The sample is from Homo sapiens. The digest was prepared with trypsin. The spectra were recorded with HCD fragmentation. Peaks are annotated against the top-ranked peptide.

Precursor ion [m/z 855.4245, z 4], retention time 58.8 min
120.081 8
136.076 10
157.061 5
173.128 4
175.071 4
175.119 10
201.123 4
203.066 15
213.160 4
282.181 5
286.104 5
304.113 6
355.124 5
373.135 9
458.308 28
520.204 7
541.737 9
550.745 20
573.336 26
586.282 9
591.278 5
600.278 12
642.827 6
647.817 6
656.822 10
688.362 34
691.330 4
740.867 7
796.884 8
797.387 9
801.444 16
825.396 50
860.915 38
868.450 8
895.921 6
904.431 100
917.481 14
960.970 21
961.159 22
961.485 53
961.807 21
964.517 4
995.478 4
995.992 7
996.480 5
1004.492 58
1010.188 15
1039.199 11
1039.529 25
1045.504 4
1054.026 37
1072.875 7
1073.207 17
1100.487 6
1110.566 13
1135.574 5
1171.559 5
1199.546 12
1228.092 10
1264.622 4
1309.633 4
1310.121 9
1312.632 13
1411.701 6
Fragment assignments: 120.081 = imm. F, 136.076 = imm. Y, 173.128 = internal SL-CO, 175.071 = a2, 175.119 = y1, 201.123 = internal SL, 203.066 = b2, 213.160 = internal VL, 286.104 = b3-H2O, 304.113 = b3, 373.135 = b4-H2O, 458.308 = y4, 520.204 = b5-H2O, 541.737 = b9-H2O++, 550.745 = b9++, 573.336 = y5, 591.278 = b10-H2O++, 600.278 = b10++, 647.817 = b11-H2O++, 656.822 = b11++, 688.362 = y6, 740.867 = b13-H2O++, 796.884 = y14++, 797.387 = y14++ 13C, 801.444 = y7, 825.396 = y15++, 860.915 = y16++, 868.450 = y24+++, 895.921 = y17-NH3++, 904.431 = y17++, 917.481 = y25+++, 960.970 = y18++, 961.159 = y26+++, 961.485 = y26+++ 13C, 964.517 = y8, 995.478 = y19-H2O++, 1004.492 = y19++, 1010.188 = y27+++, 1039.199 = y28+++, 1039.529 = y28+++ 13C, 1045.504 = y20-NH3++, 1054.026 = y20++, 1072.875 = y29+++, 1073.207 = y29+++ 13C, 1100.487 = b9, 1110.566 = y21++, 1135.574 = y10, 1171.559 = a10, 1199.546 = b10, 1228.092 = b23++, 1264.622 = y11, 1309.633 = b24++, 1312.632 = b11, 1411.701 = b12
Proposed peptides:
#1 SDTSFMFQRVLVSLSAGGRDEGNYLDDALVR: confident
Calculated mass: 3417.6623 Da; Precursor mass error: +1.9 ppm; Matched intensity: 92%; Source protein: Annexin A4 (ANXA4, P09525); Position in protein: 142-172; Protein's organism: Homo sapiens; Residues whose order the peaks leave open: S1-D2, Q8-R9, G18-D20, G22-N23, A28-V30